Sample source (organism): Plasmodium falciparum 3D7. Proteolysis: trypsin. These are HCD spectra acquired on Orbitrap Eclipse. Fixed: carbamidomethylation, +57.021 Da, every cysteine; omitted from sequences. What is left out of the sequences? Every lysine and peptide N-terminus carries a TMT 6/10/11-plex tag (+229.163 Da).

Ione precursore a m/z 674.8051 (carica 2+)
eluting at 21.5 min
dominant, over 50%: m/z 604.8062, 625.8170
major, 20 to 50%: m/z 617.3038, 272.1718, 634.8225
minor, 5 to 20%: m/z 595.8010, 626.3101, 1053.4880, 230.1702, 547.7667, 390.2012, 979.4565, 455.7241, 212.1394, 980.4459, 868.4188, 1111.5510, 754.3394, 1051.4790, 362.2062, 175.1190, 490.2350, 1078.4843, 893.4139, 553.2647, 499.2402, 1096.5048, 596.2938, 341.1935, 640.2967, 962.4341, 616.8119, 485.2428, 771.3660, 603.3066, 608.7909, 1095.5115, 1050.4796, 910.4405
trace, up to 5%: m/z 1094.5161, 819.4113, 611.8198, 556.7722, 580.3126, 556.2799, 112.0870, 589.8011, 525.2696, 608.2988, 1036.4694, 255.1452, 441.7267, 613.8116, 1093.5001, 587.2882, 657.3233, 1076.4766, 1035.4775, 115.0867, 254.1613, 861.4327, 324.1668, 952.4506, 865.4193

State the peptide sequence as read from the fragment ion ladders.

Precursor m/z 674.8051 at 2+ works out to 1347.596 Da neutral mass.

b series read N-terminus first; origin at a proton (1.007):
b1 390.2012: +389.1939 = C(+57.02) with the terminal +229.16
b2 553.2647: +163.0635 = Y
b3 640.2967: +87.0320 = S
b4 754.3394: +114.0427 = N
b5 910.4405: +156.1011 = R
Interval from the last b ion to the full peptide (MH+ less H2O): 420.15 = a stretch of undetermined residues

What the steps support is CYSNR<gap 420.15>; they leave the rest open.

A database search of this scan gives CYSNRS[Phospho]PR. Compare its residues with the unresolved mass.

420.15 = S[Phospho]PR (calculated 420.152)
Calculated mass 1347.596 Da; observed 1347.596 Da.

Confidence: 99%
What each peak is:
112.0870: R-NH3 immonium
175.1190: y1+
230.1702: tag ion
254.1613: y2-H2O+
255.1452: y2-NH3+
272.1718: y2+
341.1935: y3-H3PO4+
362.2062: a1+
390.2012: b1+
455.7241: b5++
490.2350: b6-H3PO4++
525.2696: a2+
553.2647: b2+
625.8170: precursor-H3PO4++
640.2967: b3+
754.3394: b4+
861.4327: y7-H3PO4+
893.4139: b5-NH3+
910.4405: b5+
979.4565: b6-H3PO4+